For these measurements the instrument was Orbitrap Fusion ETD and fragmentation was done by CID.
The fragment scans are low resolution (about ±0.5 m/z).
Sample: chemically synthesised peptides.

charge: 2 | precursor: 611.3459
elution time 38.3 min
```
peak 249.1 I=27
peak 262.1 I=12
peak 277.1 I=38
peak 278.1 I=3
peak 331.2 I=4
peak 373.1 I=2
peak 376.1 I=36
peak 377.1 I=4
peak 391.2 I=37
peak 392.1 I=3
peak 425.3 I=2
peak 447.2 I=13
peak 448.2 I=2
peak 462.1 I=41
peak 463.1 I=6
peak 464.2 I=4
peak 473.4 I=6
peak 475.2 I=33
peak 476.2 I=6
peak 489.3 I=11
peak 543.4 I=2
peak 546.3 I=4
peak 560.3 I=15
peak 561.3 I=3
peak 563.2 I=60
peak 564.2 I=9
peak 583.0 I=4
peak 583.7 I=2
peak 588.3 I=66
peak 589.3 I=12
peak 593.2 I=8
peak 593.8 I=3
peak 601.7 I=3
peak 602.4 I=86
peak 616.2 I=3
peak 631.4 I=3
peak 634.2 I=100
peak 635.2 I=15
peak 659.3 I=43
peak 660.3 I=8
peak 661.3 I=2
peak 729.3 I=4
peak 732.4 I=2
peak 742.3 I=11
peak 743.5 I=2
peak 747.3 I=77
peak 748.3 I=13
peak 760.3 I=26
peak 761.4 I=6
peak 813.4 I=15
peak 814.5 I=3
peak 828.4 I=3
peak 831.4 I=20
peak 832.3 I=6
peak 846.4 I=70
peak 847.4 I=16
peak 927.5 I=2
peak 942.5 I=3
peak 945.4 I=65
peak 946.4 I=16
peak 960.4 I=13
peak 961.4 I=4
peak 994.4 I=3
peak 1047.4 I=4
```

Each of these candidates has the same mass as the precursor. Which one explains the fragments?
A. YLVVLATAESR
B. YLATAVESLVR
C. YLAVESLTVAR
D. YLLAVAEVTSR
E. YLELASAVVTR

YLVVLATAESR, option A. Compare the matched b and y ions: 18 for A, 5 for B, 5 for C, 12 for D and 7 for E.

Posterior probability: 99%
What each peak is: 249.1 [a2+] | 262.1 [y2+] | 277.1 [b2+] | 373.1 [y3-H2O+] | 376.1 [b3+] | 377.1 [b3+ isotope] | 391.2 [y3+] | 392.1 [y3+ isotope] | 447.2 [a4+] | 462.1 [y4+] | 463.1 [y4+ isotope] | 473.4 [y9++] | 475.2 [b4+] | 476.2 [b4+ isotope] | 560.3 [a5+] | 563.2 [y5+] | 564.2 [y5+ isotope] | 588.3 [b5+] | 589.3 [b5+ isotope] | 602.4 [precursor-H2O++] | 616.2 [y6-H2O+] | 634.2 [y6+] | 635.2 [y6+ isotope] | 659.3 [b6+] | 660.3 [b6+ isotope] | 729.3 [y7-H2O+] | 732.4 [a7+] | 742.3 [b7-H2O+] | 743.5 [b7-H2O+ isotope] | 747.3 [y7+] | 748.3 [y7+ isotope] | 760.3 [b7+] | 761.4 [b7+ isotope] | 813.4 [b8-H2O+] | 814.5 [b8-H2O+ isotope] | 828.4 [y8-H2O+] | 831.4 [b8+] | 832.3 [b8+ isotope] | 846.4 [y8+] | 847.4 [y8+ isotope] | 927.5 [y9-H2O+] | 942.5 [b9-H2O+] | 945.4 [y9+] | 946.4 [y9+ isotope] | 960.4 [b9+] | 961.4 [b9+ isotope] | 1047.4 [b10+]